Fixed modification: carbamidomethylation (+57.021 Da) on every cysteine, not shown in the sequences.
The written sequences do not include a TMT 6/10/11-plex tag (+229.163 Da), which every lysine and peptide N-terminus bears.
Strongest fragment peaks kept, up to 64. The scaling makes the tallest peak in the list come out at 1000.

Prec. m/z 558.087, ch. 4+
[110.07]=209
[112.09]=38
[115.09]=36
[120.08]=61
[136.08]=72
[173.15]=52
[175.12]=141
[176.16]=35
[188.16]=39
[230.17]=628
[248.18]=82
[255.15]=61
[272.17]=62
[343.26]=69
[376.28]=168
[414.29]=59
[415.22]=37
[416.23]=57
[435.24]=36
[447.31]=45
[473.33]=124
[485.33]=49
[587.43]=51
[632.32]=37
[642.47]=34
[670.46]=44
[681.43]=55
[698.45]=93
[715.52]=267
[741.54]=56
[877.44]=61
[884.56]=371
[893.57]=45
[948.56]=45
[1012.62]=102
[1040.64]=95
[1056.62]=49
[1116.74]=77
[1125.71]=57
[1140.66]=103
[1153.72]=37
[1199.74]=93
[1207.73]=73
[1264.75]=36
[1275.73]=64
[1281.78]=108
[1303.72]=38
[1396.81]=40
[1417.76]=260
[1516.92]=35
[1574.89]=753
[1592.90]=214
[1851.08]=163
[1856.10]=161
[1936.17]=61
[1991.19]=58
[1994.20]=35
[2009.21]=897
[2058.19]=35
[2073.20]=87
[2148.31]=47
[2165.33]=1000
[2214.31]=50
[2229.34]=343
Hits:
#1 KM(+15.99)VDQLFCKK - highly likely
Chemical formula: C89[13C]16H177N19[15N]4O24S2
Explained intensity: 29%
Cleavages seen: 7 of 9
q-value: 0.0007
Measured neutral mass: 2228.319 Da
Stretches of unproven order: M2-V3, C8-K9
Interpreted peaks:
376.28 y1
893.57 y3
1040.64 y4
1153.72 y5
1281.78 y6
1396.81 y7
587.43 b1
948.56 b4
715.52 y2-H2O
1264.75 y6-NH3
670.46 b2-CH4SO
884.56 b4-CH4SO
1012.62 b5-CH4SO
1125.71 b6-CH4SO
2229.34 precursor
120.08 Imm-F
230.17 cleaved tag

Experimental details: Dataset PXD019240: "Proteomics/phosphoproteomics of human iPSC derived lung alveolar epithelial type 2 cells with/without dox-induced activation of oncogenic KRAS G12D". Biological source: Homo sapiens. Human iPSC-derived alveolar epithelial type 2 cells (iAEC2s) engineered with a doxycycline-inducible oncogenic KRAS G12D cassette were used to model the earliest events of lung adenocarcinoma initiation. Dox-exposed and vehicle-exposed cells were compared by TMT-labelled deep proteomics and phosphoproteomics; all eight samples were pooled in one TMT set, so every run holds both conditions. Conditions of this sample: strain: iPSC line with NKX2-1 GFP and SFTPC tdTomato reporters; material: iPSC-derived alveolar epithelial type 2 cells; genotype: doxycycline-inducible KRAS G12D in AAVS1; extract: whole proteome; tmt mix: doxycycline vs vehicle. Cleaved with trypsin. Note that the instrument was Q Exactive HF-X. Fragment peaks have been charge-reduced to 1+ wherever their charge could be determined.